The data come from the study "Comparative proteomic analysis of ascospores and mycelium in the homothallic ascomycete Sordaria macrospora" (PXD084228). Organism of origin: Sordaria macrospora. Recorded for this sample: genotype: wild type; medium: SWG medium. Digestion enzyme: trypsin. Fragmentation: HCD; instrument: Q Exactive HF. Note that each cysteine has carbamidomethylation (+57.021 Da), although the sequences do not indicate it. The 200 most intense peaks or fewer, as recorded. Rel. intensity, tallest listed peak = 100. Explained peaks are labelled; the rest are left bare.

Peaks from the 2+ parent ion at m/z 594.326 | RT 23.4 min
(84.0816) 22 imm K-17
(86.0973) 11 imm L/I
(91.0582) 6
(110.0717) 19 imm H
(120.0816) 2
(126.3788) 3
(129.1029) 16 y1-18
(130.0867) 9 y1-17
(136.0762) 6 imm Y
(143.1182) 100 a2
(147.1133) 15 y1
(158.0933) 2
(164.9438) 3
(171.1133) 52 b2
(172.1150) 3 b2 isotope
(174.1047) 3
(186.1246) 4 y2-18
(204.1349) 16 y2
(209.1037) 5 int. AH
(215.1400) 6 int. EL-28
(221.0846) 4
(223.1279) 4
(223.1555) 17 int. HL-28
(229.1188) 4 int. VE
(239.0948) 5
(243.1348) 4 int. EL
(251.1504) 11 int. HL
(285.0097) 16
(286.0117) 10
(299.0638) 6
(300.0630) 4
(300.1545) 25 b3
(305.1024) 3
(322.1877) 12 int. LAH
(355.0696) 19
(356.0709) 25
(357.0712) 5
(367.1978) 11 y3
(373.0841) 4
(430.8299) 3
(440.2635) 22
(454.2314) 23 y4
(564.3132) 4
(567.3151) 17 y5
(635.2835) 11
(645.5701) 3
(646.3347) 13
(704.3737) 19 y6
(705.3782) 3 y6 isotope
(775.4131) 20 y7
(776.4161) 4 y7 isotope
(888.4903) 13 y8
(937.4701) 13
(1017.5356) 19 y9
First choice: AVELAHLSYGK 99%
Theoretical neutral mass: 1186.6346 Da; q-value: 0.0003; Neutral mass: 1186.637 Da; Stretches of unproven order: A1-V2